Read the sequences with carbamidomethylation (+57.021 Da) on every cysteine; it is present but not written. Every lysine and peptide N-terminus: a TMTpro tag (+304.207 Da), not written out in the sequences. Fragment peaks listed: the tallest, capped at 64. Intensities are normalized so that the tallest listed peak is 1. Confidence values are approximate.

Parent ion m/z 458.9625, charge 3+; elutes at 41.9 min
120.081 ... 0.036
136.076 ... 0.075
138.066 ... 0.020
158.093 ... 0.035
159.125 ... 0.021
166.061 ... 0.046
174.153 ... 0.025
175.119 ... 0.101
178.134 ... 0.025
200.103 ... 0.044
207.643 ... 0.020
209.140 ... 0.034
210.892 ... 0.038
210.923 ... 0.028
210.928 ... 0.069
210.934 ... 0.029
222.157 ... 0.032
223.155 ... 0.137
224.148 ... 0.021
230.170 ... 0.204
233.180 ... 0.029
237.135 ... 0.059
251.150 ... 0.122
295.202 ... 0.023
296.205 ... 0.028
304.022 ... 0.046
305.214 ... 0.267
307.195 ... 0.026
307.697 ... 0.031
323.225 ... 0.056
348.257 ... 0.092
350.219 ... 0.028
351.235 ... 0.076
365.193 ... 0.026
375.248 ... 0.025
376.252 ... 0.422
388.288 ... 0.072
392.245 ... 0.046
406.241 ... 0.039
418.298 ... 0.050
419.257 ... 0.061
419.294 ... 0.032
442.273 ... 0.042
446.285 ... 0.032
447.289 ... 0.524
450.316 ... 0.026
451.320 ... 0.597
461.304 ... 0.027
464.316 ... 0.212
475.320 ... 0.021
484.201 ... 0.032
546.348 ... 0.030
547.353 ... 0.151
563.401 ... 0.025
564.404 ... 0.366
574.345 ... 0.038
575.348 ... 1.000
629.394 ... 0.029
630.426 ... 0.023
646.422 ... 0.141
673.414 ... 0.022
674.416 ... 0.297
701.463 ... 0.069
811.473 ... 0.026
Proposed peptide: AAQVHLK
Conf.: 0.99
Molecular formula: C50[13C]14H109N13[15N]4O15
Monoisotopic mass: 1373.8640 Da
Explained intensity: 71%
Backbone bonds with an ion: 6 of 6
Taxon: Rattus norvegicus
Measured neutral mass: 1373.866 Da
Termini: one end was not made by the enzyme
Residues whose order the peaks leave open: none
Fragment annotation: 200.103 int(AQ) | 209.140 int(VH-CO) | 223.155 int(HL-CO) | 237.135 int(VH) | 251.150 int(HL) | 305.214 whole tag | 348.257 a1 | 350.219 int(VHL) | 351.235 y3++ | 365.193 int(QVH) | 376.252 b1 | 406.241 b5++ | 419.294 a2 | 447.289 b2 | 451.320 y1 | 547.353 a3 | 564.404 y2 | 575.348 b3 | 646.422 a4 | 674.416 b4 | 701.463 y3 | 811.473 b5

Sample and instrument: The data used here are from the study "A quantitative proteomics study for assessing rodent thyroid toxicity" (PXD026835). The sample is from Rattus norvegicus. Conditions of this sample: strain: Wistar (RjHan:WI), male; material: liver; fraction: 1. enzyme=trypsin. Instrument: Q Exactive HF (fragmentation by HCD).